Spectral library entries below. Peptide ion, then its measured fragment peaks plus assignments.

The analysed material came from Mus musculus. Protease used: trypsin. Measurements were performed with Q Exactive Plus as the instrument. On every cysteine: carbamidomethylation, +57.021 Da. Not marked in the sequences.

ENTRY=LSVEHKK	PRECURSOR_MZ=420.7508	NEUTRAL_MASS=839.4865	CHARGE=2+
# m/z	Relative	assignment
60.045	34	S immonium
70.066	11
71.087	5
72.081	15	V immonium
84.045	16	E-H2O immonium
84.081	21	K-NH3 immonium
86.097	100	L/I immonium
87.056	8
99.056	6
101.072	22
102.055	16	E immonium
110.072	26	H immonium
117.066	12
129.103	17	y1-H2O+
136.076	13
141.066	35
145.061	6
147.113	10	y1+
151.050	5
158.094	5
159.077	37
169.061	6
173.129	14	a2+
175.119	37
187.072	15
201.124	12	b2+
266.161	6
267.109	4
338.182	47
369.224	19
412.267	10	y3+
466.241	36
540.242	9
541.308	11	y4+
577.275	16
594.301	32
640.379	18	y5+
654.282	20
727.408	24	y6+
738.352	11
$$$$
Est. probability: 98%

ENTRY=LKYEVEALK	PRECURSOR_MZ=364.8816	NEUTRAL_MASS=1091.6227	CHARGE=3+
# m/z	Relative	assignment
84.045	10	E-H2O immonium
84.081	37	K-NH3 immonium
86.097	100	L/I immonium
97.065	6
102.055	15	E immonium
110.071	9
114.091	21
115.075	4
118.050	5
120.081	9
123.081	4
123.117	14
129.102	40	y1-H2O+
130.086	17	y1-NH3+
136.075	19	Y immonium
143.117	5
147.112	34	y1+
157.133	5
160.042	4
166.053	55
169.086	4
175.119	11
184.096	15
185.164	4
201.123	5
240.158	8
242.185	6	b2+
260.196	15	y2+
331.233	12	y3+
346.093	6
346.201	5
423.260	5
442.265	10	y4-H2O+
449.200	7
460.275	11	y4+
534.290	4	b4+
543.360	5
559.340	5	y5+
570.327	9
615.375	5
$$$$
Est. probability: 99%